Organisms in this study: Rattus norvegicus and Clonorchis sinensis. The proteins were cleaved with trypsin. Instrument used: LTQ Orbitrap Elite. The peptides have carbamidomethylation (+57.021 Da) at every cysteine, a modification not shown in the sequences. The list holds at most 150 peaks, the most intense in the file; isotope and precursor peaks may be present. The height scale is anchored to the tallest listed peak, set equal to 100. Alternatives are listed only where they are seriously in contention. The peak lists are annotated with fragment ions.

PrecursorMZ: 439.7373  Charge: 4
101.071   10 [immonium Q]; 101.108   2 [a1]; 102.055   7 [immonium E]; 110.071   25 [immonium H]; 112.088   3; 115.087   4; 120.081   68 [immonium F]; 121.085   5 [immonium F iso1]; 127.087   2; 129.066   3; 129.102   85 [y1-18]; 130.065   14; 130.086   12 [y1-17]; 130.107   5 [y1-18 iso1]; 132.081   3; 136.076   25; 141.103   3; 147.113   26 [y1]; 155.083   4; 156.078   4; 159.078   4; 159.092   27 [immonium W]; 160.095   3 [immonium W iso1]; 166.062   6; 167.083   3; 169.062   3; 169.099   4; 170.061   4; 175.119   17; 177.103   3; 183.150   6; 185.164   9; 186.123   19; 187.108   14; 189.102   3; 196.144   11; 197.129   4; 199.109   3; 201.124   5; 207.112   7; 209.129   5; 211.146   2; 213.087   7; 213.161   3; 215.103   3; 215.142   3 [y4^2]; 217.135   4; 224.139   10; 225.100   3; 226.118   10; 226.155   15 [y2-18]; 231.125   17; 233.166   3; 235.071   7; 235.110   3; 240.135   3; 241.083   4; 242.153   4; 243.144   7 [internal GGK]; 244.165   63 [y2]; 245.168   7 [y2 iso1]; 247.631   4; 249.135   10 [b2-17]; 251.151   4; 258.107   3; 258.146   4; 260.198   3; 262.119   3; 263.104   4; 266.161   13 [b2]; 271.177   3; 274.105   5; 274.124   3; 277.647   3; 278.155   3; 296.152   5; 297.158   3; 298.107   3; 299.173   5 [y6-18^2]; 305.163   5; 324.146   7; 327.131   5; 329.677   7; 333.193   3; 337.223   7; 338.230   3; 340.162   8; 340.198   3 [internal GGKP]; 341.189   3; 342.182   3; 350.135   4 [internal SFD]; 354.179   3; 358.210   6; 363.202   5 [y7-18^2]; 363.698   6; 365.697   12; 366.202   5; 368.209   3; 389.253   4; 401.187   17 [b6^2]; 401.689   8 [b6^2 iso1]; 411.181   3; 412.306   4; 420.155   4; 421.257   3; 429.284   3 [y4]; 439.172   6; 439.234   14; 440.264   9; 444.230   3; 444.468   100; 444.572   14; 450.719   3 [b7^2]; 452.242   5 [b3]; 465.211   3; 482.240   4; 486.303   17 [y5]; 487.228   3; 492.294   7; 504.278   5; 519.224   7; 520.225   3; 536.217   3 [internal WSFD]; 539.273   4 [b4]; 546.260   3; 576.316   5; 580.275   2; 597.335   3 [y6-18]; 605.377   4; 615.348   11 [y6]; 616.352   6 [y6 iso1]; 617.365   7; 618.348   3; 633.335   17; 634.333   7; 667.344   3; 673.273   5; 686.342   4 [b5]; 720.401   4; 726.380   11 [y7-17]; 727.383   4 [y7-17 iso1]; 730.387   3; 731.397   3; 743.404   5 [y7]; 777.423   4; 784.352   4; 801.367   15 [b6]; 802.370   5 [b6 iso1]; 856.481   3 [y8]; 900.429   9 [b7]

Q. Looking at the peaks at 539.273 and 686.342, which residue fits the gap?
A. The peaks are 147.069 apart, matching phenylalanine (F) with residue mass 147.068.

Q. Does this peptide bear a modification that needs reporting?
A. The answer is no.

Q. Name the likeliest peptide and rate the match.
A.
- KHWSFDVIQEGGKPK (99%)